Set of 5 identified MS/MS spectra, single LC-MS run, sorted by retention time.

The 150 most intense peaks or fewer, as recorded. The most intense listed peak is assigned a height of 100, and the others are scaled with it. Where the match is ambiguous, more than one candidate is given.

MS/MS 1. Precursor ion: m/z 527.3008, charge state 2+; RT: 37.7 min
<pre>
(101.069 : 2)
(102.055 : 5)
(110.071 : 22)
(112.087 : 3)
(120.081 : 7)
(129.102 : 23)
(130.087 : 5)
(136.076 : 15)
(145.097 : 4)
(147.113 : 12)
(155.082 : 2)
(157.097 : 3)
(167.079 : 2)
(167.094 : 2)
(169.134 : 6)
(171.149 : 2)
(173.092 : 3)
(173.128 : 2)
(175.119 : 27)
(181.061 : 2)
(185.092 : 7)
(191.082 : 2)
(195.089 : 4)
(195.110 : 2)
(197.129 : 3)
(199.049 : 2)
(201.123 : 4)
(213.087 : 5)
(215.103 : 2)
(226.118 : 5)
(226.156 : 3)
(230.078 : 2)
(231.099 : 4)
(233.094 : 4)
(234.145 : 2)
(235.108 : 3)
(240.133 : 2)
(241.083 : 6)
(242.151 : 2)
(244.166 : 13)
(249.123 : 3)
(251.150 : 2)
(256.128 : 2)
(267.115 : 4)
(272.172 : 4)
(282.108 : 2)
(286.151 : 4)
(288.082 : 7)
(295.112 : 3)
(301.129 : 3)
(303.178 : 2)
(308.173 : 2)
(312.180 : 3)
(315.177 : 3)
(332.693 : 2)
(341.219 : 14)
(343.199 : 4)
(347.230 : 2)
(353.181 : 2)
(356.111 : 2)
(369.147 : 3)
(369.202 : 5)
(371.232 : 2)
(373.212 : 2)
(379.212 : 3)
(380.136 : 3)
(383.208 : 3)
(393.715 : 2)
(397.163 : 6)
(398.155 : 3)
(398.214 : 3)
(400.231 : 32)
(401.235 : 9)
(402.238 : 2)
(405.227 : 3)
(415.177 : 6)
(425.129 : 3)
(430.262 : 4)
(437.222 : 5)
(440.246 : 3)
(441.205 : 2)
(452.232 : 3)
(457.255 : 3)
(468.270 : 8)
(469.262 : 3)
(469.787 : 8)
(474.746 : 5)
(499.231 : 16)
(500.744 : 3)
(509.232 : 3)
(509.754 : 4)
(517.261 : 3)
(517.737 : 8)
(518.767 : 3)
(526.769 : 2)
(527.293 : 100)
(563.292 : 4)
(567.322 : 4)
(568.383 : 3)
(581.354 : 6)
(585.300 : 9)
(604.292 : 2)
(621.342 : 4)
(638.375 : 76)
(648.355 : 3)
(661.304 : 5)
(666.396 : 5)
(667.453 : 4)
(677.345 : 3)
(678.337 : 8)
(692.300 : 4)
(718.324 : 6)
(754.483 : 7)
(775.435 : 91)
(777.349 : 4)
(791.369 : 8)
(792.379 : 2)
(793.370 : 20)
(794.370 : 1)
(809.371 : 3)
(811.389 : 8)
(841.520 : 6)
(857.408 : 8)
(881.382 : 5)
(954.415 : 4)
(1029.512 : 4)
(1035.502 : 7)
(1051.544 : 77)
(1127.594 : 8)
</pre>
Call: DPSSVVKPPK, probability 0.90
Calculated monoisotopic mass: 1052.5866 Da
Matched intensity: 11%
Bonds covered: 8 of 9
From protein: Serine/threonine-protein phosphatase PGAM5, mitochondrial (g.17149, A0A1B6EXN2)
Peak assignments:
129.102	y1-H2O
130.087	y1-NH3
147.113	y1
185.092	a2
213.087	b2
226.156	y2-H2O
244.166	y2
282.108	b3-H2O
341.219	y3
469.787	y9^2
568.383	y5
667.453	y6
754.483	y7
841.520	y8
Apparently also in the isolation window: NYHGLVGHR, 2+, precursor 526.77. Ions: y1 175.119, y2 312.180, y3 369.202, b3 415.177, y4 468.270, y5 581.354, y6 638.375, y7 775.435

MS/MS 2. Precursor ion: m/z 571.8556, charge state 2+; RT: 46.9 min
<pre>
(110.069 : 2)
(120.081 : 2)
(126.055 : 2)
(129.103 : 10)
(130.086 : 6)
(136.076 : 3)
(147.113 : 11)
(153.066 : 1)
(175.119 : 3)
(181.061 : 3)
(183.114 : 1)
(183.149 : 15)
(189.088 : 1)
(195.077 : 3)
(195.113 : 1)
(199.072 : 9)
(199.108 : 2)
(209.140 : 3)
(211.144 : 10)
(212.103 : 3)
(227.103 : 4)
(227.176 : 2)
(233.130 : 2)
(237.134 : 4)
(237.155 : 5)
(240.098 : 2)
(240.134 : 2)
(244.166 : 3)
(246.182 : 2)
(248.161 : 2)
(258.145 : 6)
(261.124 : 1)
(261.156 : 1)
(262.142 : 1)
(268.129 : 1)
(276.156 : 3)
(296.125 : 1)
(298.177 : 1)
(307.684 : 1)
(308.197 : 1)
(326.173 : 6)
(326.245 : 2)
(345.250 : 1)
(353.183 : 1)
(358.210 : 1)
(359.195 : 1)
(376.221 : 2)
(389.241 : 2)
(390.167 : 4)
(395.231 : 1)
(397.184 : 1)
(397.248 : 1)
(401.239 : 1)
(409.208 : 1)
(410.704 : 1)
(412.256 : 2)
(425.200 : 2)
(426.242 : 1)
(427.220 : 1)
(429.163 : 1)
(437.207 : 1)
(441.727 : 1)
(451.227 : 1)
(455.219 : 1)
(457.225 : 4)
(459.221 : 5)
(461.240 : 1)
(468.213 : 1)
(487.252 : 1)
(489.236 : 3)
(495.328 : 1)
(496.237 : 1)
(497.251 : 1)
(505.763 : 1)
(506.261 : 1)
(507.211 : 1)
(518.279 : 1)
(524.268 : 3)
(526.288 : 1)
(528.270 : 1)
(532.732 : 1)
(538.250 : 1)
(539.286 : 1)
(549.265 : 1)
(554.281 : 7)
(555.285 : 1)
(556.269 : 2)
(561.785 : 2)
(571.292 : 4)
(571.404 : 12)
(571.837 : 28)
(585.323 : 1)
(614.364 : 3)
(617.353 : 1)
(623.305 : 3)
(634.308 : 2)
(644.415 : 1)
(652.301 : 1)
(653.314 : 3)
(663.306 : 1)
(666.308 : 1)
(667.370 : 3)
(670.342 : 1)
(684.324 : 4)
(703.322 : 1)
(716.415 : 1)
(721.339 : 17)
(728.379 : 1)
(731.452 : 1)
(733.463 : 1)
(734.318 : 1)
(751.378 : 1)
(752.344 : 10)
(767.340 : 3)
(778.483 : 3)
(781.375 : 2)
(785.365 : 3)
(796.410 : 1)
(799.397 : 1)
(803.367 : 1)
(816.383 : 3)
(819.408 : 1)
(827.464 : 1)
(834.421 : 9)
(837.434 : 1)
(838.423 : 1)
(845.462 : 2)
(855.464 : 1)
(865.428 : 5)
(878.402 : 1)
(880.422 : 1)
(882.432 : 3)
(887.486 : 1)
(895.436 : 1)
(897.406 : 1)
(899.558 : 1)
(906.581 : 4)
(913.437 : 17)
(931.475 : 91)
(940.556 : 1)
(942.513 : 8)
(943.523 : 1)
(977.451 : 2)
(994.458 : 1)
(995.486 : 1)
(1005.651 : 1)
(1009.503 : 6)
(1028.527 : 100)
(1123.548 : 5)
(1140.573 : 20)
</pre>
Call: HVKPGLVPAPK, probability 0.90
Calculated monoisotopic mass: 1141.6972 Da
Matched intensity: 8%
Bonds covered: 6 of 10
From protein: Uncharacterized protein (g.541, A0A1B6G2A7)
Peak assignments:
110.069	imm(H)
129.103	y1-H2O
130.086	y1-NH3
147.113	y1
209.140	a2
237.134	b2
244.166	y2
298.177	y3-NH3
395.231	y4-NH3
412.256	y4
731.452	b7
778.483	y8
906.581	y9
1005.651	y10
Apparently also in the isolation window: IPPLSEEQTK, 2+, precursor 571.31. Ions: b2 211.144, y2 248.161, b3 308.197, y3 376.221, y5 634.308, y6 721.339, y7 834.421, y8 931.475, y9 1028.527

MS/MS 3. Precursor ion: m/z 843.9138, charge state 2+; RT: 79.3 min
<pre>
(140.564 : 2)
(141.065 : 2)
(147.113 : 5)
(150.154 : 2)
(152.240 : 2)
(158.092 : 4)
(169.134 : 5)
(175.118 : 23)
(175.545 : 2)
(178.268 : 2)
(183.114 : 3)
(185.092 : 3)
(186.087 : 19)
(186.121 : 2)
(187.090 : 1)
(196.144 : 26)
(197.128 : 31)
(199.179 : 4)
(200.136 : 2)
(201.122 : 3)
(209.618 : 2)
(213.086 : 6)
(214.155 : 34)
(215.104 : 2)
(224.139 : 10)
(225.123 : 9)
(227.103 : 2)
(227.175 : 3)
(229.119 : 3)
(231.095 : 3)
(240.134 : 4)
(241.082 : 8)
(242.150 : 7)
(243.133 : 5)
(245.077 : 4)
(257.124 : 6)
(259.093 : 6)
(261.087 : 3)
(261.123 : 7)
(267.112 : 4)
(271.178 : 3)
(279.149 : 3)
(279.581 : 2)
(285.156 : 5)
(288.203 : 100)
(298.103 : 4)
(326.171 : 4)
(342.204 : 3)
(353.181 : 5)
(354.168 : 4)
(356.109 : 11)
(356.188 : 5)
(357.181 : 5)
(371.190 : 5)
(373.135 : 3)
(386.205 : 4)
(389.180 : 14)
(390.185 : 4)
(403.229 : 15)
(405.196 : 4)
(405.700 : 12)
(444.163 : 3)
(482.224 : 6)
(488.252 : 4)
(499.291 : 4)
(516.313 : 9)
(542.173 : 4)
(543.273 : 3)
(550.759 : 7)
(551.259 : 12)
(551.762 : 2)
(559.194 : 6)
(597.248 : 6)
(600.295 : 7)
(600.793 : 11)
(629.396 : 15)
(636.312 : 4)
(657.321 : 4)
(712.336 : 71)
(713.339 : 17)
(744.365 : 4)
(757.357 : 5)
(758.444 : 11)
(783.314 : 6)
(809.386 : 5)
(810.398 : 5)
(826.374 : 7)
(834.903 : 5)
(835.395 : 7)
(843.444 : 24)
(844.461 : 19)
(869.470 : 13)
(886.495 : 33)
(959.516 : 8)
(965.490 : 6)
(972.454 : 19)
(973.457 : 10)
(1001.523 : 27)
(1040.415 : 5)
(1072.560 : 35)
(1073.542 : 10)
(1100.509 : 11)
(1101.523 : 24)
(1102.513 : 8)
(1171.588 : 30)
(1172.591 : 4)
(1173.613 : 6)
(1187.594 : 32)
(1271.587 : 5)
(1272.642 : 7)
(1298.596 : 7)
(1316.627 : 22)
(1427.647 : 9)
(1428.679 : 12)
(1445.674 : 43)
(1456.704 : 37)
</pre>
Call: QIEEDADQEIIDLR, probability 0.99
Calculated monoisotopic mass: 1685.8108 Da
Matched intensity: 46%
Bonds covered: 12 of 13
From protein: Uncharacterized protein (g.23177, A0A1B6F2U8)
Peak assignments:
158.092	y1-NH3
175.118	y1
199.179	int(II-CO)
201.122	int(ID-CO)
214.155	a2
224.139	b2-H2O
225.123	b2-NH3
227.175	int(II)
229.119	int(ID)
231.095	int(EE-CO)
241.082	int(EE-H2O)
242.150	b2
243.133	int(IE)
245.077	int(ED)
259.093	int(EE)
271.178	y2-NH3
288.203	y2
342.204	int(IID)
353.181	b3-H2O
354.168	b3-NH3
371.190	b3
373.135	int(DQE)
386.205	y3-NH3
403.229	y3
482.224	b4-H2O
499.291	y4-NH3
516.313	y4
597.248	b5-H2O
629.396	y5
758.444	y6
783.314	b7-H2O
834.903	precursor-H2O^2
835.395	precursor-NH3^2
869.470	y7-NH3
886.495	y7
1001.523	y8
1040.415	b9-H2O
1072.560	y9
1187.594	y10
1316.627	y11
1427.647	y12-H2O
1445.674	y12

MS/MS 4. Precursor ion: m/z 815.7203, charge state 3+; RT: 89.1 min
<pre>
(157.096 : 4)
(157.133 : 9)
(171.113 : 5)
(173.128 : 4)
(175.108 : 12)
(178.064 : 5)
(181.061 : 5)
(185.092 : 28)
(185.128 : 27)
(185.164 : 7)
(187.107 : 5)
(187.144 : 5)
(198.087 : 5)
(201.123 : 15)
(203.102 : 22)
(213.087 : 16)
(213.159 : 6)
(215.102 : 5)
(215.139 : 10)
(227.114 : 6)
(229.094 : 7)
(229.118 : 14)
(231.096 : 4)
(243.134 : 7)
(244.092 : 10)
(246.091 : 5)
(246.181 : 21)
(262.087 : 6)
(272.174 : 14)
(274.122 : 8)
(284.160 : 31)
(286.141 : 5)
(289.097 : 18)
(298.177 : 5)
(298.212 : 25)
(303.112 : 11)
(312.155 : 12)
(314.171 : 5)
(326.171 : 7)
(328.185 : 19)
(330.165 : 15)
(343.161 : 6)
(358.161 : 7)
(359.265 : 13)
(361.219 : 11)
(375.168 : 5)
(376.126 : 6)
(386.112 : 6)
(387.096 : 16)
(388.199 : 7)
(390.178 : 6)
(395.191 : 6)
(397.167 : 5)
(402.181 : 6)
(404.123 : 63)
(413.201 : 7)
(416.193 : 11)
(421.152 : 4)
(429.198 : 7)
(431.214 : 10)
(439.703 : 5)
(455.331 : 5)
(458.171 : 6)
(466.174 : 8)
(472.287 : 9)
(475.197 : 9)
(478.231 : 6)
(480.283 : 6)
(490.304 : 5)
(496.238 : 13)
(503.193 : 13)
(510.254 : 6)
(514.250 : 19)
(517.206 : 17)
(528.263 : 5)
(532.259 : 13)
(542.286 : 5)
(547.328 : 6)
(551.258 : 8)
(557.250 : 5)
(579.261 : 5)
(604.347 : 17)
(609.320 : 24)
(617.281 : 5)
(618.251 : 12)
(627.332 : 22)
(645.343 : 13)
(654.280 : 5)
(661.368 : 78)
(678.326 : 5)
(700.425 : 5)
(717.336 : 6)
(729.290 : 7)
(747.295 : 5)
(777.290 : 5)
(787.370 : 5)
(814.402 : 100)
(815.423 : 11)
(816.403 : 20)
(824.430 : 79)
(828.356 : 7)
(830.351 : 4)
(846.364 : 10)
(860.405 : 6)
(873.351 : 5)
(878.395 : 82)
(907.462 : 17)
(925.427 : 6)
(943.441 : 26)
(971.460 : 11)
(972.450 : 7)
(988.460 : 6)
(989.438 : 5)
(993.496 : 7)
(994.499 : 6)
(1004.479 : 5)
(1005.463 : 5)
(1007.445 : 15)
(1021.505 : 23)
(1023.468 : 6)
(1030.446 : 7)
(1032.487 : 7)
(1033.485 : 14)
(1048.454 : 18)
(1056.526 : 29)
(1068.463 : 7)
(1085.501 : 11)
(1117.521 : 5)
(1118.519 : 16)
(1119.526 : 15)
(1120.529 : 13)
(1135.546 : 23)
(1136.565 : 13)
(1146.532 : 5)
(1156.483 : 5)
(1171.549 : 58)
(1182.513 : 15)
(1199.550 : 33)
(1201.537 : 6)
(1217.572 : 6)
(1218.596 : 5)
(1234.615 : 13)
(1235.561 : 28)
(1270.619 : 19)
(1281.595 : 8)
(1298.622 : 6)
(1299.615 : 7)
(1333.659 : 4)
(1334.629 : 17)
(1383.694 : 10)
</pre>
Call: TTVETLC(+57.02)QDVVNNM(+15.99)YGGGMIVK, probability 0.99
Calculated monoisotopic mass: 2444.1386 Da
Matched intensity: 40%
Bonds covered: 16 of 21
From protein: Uncharacterized protein (g.14810, A0A1B6EMM2)
Peak assignments:
175.108	a2
185.092	b2-H2O
203.102	b2
246.091	int(GGM)
246.181	y2
284.160	b3-H2O
303.112	int(GGGM)
312.155	int(TVE-H2O)
314.171	int(DVV)
330.165	int(TVE)
343.161	int(QDV)
359.265	y3
375.168	int(TLC(+57.02))
376.126	int(NNM(+15.99))
402.181	int(LC(+57.02)Q)
404.123	int(C(+57.02)QD)
413.201	b4-H2O
431.214	b4
475.197	int(VNNM(+15.99))
490.304	y4
503.193	int(C(+57.02)QDV)
514.250	b5-H2O
517.206	int(LC(+57.02)QD)
532.259	b5
547.328	y5
604.347	y6
627.332	b6-H2O
645.343	b6
661.368	y7
787.370	b7-H2O
824.430	y8
907.462	y9-CH4SO
971.460	y9
1021.505	y10-CH4SO
1030.446	b9-H2O
1048.454	b9
1085.501	y10
1135.546	y11-CH4SO
1182.513	y11-NH3
1199.550	y11
1234.615	y12-CH4SO
1281.595	y12-NH3
1298.622	y12
1299.615	y12 iso1
Apparently also in the isolation window: AILVDLEPGTM(+15.99)DSVR, 2+, precursor 816.42. Ions: b2 185.128, b3 298.212, y3 361.219, y8 878.395, y9 1007.445, y10 1120.529, y11 1235.561, y12 1334.629

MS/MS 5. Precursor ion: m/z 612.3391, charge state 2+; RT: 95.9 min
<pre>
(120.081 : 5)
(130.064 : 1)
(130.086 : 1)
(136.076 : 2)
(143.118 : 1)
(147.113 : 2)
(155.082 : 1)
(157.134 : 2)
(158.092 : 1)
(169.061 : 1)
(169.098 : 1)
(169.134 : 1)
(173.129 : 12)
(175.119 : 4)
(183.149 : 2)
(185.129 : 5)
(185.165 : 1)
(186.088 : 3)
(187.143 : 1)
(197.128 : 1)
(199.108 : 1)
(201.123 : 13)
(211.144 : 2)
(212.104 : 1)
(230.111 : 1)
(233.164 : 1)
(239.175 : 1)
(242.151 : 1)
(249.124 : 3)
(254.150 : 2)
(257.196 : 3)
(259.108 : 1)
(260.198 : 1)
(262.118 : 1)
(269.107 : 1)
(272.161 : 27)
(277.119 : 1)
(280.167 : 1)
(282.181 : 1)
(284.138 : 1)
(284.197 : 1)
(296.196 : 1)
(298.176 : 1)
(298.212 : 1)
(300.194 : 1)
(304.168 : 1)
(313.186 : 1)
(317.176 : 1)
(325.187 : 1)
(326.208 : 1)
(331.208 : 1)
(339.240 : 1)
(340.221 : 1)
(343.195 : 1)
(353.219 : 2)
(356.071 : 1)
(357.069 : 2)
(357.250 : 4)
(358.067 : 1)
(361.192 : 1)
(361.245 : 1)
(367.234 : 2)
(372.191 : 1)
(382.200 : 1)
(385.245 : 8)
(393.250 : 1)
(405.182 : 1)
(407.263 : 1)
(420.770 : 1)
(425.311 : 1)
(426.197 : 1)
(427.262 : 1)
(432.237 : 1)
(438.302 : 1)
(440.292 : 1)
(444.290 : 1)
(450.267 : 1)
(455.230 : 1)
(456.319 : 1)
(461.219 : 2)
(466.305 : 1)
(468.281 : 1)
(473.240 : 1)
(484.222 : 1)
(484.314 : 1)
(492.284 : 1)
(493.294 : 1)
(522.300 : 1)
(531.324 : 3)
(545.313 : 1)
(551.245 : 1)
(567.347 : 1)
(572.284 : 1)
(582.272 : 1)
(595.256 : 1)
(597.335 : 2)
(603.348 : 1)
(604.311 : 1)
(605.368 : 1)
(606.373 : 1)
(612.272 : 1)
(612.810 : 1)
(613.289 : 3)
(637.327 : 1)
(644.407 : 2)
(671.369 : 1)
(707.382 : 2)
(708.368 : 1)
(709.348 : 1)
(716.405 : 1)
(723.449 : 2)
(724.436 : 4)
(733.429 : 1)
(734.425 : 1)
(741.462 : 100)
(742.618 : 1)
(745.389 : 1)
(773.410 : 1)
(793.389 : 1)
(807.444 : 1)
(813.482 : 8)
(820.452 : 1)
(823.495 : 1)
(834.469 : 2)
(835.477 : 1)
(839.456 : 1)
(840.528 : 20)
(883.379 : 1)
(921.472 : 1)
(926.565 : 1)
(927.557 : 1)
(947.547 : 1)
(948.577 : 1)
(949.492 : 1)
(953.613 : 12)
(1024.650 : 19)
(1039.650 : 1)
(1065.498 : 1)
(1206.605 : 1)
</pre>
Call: EFLTQIMTLK, probability 0.90
Calculated monoisotopic mass: 1222.6631 Da
Matched intensity: 7%
Bonds covered: 8 of 9
From protein: DUF4455 domain-containing protein (g.21464, A0A1B6FAX5)
Peak assignments:
120.081	imm(F)
130.086	y1-NH3
147.113	y1
249.124	a2
259.108	b2-H2O
260.198	y2
277.119	b2
361.245	y3
372.191	b3-H2O
473.240	b4-H2O
492.284	y4
605.368	y5
606.373	y5 iso1
716.405	y6-NH3
733.429	y6
834.469	y7
835.477	y7 iso1
947.547	y8

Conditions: Sample conditions: organism: Cuerna striata; material: spermatostyles (pooled from several males); extract: SDS-PAGE gel slice, in-gel tryptic digest; fraction: gel slice 2. Protease used: trypsin. Run on Orbitrap Fusion Lumos.